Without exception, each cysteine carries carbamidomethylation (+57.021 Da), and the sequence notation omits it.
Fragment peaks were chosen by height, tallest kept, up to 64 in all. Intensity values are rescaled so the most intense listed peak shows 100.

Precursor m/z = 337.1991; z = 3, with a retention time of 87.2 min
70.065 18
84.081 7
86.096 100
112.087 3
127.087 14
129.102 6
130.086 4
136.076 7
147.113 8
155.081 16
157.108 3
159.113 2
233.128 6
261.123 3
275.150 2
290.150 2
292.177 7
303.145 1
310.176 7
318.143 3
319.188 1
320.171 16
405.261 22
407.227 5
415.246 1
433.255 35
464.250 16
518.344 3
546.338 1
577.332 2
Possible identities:
  RYLIGPYK	99%
Modified residues: none
Formula: C49H76N12O11
Precursor mass error: -0.2 ppm
Intensity explained: 97%
Bond coverage: 6 of 7
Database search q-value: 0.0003
Measured neutral mass: 1008.575 Da
Ions assigned:
m/z 147.113: y1
m/z 310.176: y2
m/z 407.227: y3
m/z 464.250: y4
m/z 577.332: y5
m/z 320.171: b2
m/z 433.255: b3
m/z 546.338: b4
m/z 129.102: y1-H2O
m/z 130.086: y1-NH3
m/z 303.145: b2-NH3
m/z 415.246: b3-H2O
m/z 292.177: a2
m/z 405.261: a3
m/z 518.344: a4
m/z 127.087: int(GP-CO)
m/z 155.081: int(GP)
m/z 233.128: int(PY-CO)
m/z 261.123: int(PY)
m/z 318.143: int(GPY)
m/z 70.065: immonium P
m/z 84.081: immonium K-NH3
m/z 86.096: immonium L/I
m/z 112.087: immonium R-NH3
m/z 136.076: immonium Y

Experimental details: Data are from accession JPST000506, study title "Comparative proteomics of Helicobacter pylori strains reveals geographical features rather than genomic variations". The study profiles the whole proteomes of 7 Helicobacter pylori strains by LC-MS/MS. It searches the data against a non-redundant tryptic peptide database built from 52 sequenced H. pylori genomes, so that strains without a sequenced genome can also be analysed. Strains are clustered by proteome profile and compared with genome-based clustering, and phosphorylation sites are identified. Protein cleavage by trypsin.